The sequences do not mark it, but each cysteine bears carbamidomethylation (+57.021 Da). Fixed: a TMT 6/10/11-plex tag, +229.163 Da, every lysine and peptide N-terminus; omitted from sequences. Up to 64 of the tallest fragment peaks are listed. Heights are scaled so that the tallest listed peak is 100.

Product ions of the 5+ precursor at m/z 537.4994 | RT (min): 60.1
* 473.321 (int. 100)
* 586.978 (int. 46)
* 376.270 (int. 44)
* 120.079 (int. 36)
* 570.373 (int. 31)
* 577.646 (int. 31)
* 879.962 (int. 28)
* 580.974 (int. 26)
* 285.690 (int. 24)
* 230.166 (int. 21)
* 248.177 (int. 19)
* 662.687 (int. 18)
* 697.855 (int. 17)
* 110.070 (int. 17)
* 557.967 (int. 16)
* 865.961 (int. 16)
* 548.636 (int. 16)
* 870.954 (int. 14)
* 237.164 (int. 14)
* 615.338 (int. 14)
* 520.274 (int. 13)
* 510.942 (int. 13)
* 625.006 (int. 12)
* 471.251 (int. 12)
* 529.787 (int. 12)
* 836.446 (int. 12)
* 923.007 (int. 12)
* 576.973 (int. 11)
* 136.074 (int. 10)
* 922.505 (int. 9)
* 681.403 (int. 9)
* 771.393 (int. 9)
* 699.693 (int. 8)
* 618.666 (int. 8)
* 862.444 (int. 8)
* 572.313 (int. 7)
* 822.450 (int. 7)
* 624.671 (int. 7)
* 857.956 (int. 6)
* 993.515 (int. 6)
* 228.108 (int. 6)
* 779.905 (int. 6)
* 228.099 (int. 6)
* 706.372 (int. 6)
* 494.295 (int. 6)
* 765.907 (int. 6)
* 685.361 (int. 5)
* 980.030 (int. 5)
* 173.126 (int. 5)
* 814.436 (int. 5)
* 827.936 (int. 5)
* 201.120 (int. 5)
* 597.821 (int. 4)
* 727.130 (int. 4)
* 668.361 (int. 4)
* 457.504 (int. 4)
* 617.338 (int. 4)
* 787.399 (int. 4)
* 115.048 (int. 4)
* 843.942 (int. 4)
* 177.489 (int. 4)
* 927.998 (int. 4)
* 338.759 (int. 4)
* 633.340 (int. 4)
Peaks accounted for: 376.270 -> y1, 473.321 -> y2, 237.164 -> y2^2, 570.373 -> y3, 285.690 -> y3^2, 706.372 -> b10^2, 471.251 -> b10^3, 779.905 -> b11^2, 520.274 -> b11^3, 836.446 -> b12^2, 557.967 -> b12^3, 879.962 -> b13^2, 586.978 -> b13^3, 624.671 -> b14^3, 993.515 -> b15^2, 662.687 -> b15^3, 681.403 -> y4-17, 597.821 -> b8-17^2, 633.340 -> b9-17^2, 697.855 -> b10-17^2, 771.393 -> b11-17^2, 827.936 -> b12-17^2, 870.954 -> b13-18^2, 927.998 -> b14-17^2, 173.126 -> LS-28 internal, 201.120 -> LS internal, 120.079 -> imm. F, 230.166 -> intact tag, 625.006 -> b14^3 isotope
Putative IDs: {"DRNNVLNRAEFLSLNQPPK": "99%"}
PTMs: only the fixed ones
Mass error: -13.6 ppm
Bond coverage: 9 of 18
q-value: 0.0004
Protein match: Inactive phospholipid phosphatase 7 (Plpp7, Q91WB2)
Protein positions: 12-30
Species: Mus musculus
Measured neutral mass: 2682.461 Da

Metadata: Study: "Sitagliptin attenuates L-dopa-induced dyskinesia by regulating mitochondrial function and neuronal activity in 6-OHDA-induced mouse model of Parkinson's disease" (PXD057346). Sample species: Mus musculus. Striatal proteins digested on S-Trap with trypsin/LysC, TMT 11-plex labelled, pooled, high-pH reversed-phase fractionated into 24 fractions; nanoLC on C18 with Orbitrap Exploris 240 plus FAIMS Pro (CV -45/-60), HCD MS/MS. The peptides result from digestion with trypsin. The instrument in this experiment was Orbitrap Exploris 240; ions were fragmented by HCD.